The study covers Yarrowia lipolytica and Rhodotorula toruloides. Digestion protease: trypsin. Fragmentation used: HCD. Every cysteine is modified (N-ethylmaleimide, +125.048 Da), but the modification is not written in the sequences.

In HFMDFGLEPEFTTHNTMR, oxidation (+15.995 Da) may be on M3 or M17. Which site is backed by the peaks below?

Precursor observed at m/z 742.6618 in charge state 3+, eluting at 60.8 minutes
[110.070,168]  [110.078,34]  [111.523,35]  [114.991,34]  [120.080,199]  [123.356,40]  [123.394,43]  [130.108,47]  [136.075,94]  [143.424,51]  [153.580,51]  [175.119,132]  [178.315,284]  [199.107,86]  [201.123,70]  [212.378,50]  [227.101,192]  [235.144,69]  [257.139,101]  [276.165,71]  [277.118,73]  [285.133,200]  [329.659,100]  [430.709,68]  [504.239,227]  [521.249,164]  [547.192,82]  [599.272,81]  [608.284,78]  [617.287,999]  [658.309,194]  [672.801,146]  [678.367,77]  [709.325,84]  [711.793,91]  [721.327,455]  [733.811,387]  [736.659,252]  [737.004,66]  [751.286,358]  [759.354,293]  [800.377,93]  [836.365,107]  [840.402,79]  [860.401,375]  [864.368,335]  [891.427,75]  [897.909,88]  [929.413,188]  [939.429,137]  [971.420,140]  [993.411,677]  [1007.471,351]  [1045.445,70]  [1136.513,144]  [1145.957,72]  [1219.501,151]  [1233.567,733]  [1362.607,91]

Ion evidence (y10++ at 617.287, b8 at 993.411 and y10 at 1233.567) fits M3, not M17. M3 is the modified position, so the peptide reads HFM(ox)DFGLEPEFTTHNTMR.

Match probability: 99%
Assigned peaks: H immonium (110.070) | F immonium (120.080) | y1 (175.119) | int EP-CO (199.107) | int EP (227.101) | a2 (257.139) | int EF (277.118) | b2 (285.133) | y5++ (329.659) | y7++ (430.709) | y8++ (504.239) | y4 (521.249) | b4 (547.192) | y10-H2O++ (608.284) | y10++ (617.287) | y5 (658.309) | y11-H2O++ (672.801) | parent-CH4SO+++ (721.327) | parent-H2O+++ (736.659) | b6 (751.286) | y6 (759.354) | y14++ (840.402) | y7 (860.401) | b7 (864.368) | y15++ (897.909) | b8-CH4SO (929.413) | y16-CH4SO++ (939.429) | y16++ (971.420) | b8 (993.411) | y8 (1007.471) | y9 (1136.513) | b10 (1219.501) | y10 (1233.567) | y11 (1362.607)